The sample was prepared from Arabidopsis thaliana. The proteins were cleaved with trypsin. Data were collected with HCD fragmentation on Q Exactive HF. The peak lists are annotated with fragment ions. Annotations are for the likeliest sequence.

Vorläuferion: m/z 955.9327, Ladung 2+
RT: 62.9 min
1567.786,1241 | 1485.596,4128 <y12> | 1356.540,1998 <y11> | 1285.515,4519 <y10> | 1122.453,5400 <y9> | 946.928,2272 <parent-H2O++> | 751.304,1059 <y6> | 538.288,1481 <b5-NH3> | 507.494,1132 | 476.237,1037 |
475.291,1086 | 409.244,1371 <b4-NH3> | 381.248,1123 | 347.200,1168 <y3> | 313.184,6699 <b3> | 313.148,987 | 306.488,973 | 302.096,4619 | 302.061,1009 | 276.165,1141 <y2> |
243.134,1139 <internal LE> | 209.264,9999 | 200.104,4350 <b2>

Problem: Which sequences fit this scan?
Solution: QALLEAYDQQC(cam)DEATR (0.99)

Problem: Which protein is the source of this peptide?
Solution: AUGMIN subunit 5 (AUG5, Q9FMB4), residues 176 to 191 (not unique: other genes encoding it, 2).

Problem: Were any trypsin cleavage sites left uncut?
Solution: Missed sites: 0.

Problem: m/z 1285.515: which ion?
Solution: The signal at m/z 1285.515 is annotated y10: the last 10 residues (YDQQCDEATR), charge 1+.

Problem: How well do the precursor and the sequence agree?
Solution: Taking 955.9311 as the calculated m/z, the error equals +1.7 ppm.